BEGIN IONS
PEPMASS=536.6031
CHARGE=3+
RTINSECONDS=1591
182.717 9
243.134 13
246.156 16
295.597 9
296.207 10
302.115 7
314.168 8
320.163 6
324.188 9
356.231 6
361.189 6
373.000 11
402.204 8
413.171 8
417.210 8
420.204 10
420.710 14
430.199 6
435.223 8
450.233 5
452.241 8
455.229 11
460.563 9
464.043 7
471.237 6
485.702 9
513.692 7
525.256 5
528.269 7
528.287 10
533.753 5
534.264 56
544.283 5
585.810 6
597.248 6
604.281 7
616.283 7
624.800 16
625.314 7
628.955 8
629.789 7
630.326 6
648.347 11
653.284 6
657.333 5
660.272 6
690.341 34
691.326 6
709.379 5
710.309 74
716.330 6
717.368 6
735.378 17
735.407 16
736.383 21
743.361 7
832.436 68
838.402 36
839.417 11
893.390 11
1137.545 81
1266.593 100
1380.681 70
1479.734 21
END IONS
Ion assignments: 246.16 = y2+ +AR, 361.19 = y3+ +D, 653.28 = y5+ +EY, 710.31 = y6+ +G, 838.40 = y7+ +K, 533.75 = y9++ +DL, 1137.55 = y10+ +A, 1266.59 = y11+ +E, 690.34 = y12++ +L, 460.56 = y12+++, 471.24 = b4+, 525.26 = y9-NH3++, 624.80 = y11-H2O++, 324.19 = b3-H2O+, 534.26 = b10-NH3++, 243.13 = int. LE, 314.17 = int. LEA
Peptide: EVLEADLKGEYDAR
Estimated confidence: very high
Not ruled out: none close
Monoisotopic mass: 1606.7839 Da | Precursor error: +2.2 ppm | Backbone bonds with an ion: 9 of 13 | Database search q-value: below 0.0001 | Taxon: Brucella abortus | Measured neutral mass: 1606.787 Da

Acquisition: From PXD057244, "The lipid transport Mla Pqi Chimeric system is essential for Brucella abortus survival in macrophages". Source organism: Brucella abortus. Sample details: material: cell lysate; extract: Strep-tag affinity pull-down of MpcA (MagStrep XT beads). Proteolytic enzyme: trypsin. Run on timsTOF Pro.